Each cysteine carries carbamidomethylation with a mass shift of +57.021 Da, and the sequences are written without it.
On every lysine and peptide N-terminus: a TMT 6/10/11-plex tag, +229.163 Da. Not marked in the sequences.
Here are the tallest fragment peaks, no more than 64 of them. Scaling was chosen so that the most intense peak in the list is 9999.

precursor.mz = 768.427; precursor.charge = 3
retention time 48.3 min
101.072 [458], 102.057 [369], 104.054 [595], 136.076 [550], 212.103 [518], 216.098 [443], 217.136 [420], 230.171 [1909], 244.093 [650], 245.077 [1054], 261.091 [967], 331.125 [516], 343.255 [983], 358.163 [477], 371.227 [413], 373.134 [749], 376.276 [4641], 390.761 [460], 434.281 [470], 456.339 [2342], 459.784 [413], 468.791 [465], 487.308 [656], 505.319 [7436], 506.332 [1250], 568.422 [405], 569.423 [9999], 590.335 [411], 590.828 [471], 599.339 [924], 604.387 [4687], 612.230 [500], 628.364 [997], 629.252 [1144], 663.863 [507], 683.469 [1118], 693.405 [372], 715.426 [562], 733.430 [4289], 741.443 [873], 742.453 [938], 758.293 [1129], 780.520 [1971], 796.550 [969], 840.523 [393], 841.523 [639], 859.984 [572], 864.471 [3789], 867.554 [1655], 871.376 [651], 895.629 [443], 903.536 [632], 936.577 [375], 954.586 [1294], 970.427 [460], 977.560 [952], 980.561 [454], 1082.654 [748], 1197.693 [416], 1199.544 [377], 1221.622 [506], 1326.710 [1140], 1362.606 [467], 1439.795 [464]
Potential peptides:
* ILLPNSSQDELMEVEK (confidence 99%)
Molecular formula: C95[13C]8H173N21[15N]2O33S
Monoisotopic mass: 2302.2496 Da
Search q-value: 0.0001
Fragment matches: b3 569.423, y2 505.319, y3 604.387, y1 376.276, y4 733.430, y5 864.471, b2 456.339, b5 780.520, cleaved tag 230.171, b6 867.554, b7 954.586, internal PNSSQD 629.252, b10 1326.710, internal DE 245.077, b1 343.255, internal ME 261.091, y6 977.560, internal QDE 373.134, y2-18 487.308, internal QD 244.093, imm(M) 104.054, y4-18 715.426, internal PN 212.103, internal SQD 331.125, y8 1221.622, internal DEL 358.163, b11 1439.795, imm(Q) 101.072, internal SQ 216.098, b7-18 936.577, imm(E) 102.057

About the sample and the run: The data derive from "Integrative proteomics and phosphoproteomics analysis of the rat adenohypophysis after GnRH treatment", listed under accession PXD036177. Organism of origin: Rattus norvegicus. Recorded for this sample: material: adenohypophysis; multiplexed conditions: negative control and GnRH (gonadorelin) treated. Proteins were digested with trypsin. Measured on Q Exactive HF (HCD).